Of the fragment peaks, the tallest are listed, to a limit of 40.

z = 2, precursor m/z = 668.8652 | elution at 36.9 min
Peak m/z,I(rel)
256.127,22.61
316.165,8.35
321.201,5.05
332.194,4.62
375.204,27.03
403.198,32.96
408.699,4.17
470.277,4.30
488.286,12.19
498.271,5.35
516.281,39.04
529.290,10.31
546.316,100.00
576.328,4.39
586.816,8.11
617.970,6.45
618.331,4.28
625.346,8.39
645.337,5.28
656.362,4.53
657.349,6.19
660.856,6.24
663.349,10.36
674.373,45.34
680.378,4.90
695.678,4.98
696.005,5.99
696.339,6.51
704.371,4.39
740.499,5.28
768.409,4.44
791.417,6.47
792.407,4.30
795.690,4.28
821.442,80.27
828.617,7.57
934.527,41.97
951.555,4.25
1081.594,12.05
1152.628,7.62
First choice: SPAFLFQPQRF-(amid)
How sure: 0.99
Close rivals: n/a
Calculated monoisotopic mass: 1335.7088 Da | Intensity explained: 85% | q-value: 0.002 | Organism: Mus musculus | Order not shown by the fragments: P8-Q9
Peak assignments: 546.32 y4+ | 821.44 y6+ | 674.37 y5+ | 934.53 y7+ | 516.28 b5+ | 403.20 b4+ | 375.20 a4+ | 256.13 b3+ | 488.29 a5+ | 1081.59 y8+ | 663.35 b6+ | 529.29 y4-NH3+ | 625.35 y10++ | 316.17 int(PAF) | 586.82 b10++ | 1152.63 y9+ | 791.42 b7+ | 657.35 y5-NH3+ | 498.27 b5-H2O+ | 645.34 b6-H2O+ | 321.20 y2+ | 332.19 int(AFL) | 704.37 int(PAFLFQ)

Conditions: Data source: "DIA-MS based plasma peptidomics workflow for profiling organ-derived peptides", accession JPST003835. Sample source (organism): Mus musculus. Proteolytic digestion was not part of the sample preparation. The mass spectrometer was timsTOF HT.